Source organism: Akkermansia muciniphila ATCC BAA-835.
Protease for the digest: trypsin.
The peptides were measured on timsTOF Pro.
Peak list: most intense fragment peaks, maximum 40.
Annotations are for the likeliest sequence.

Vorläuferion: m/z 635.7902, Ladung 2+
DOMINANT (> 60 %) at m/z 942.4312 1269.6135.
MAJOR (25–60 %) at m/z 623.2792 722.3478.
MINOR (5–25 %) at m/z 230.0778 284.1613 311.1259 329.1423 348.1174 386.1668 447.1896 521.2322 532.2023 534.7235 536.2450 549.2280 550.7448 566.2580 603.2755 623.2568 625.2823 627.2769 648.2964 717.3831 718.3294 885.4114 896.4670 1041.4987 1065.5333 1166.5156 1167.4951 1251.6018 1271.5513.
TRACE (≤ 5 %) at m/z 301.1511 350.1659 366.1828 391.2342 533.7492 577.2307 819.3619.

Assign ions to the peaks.
- y5, 536.25
- y6, 623.28
- y7, 722.35
- y8, 885.41
- y9, 942.43
- y10, 1041.50
- b2, 230.08
- b3, 329.14
- b4, 386.17
- b5, 549.23
- b6, 648.30
- b5-NH3, 532.20
- a3, 301.15
- a5, 521.23
- precursor-NH3^2+, 627.28

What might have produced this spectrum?
1) NDVGYVSGMSNK (very high)

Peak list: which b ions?
b2, b3, b4, b5 and b6.

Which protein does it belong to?
Terpene cyclase/mutase family protein (Amuc_1123, B2UR64), residues 458 to 469.